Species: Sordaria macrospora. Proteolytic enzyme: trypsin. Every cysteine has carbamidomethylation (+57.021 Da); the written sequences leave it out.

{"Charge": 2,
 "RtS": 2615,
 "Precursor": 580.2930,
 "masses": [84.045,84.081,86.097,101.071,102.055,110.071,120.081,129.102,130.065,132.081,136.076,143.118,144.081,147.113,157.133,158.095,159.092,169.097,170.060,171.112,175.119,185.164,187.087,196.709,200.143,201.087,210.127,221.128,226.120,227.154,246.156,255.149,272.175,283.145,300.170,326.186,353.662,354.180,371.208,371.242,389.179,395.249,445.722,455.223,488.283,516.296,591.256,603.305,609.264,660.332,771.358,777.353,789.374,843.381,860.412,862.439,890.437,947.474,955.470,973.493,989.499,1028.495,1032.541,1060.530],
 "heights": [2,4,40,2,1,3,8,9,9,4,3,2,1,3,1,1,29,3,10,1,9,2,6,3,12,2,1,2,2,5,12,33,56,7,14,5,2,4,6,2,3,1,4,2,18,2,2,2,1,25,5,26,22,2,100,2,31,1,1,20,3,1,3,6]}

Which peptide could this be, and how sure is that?
WLAEGDLEAR
How sure: 99%
Next best: n/a

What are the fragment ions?
84.045 immonium E-H2O; 86.097 immonium L/I; 102.055 immonium E; 158.095 y1-NH3; 159.092 immonium W; 175.119 y1; 201.087 internal AE; 246.156 y2; 272.175 a2; 300.170 b2; 371.208 b3; 488.283 y4; 603.305 y5; 660.332 y6; 771.358 y7-H2O; 789.374 y7; 843.381 y8-NH3; 860.412 y8; 973.493 y9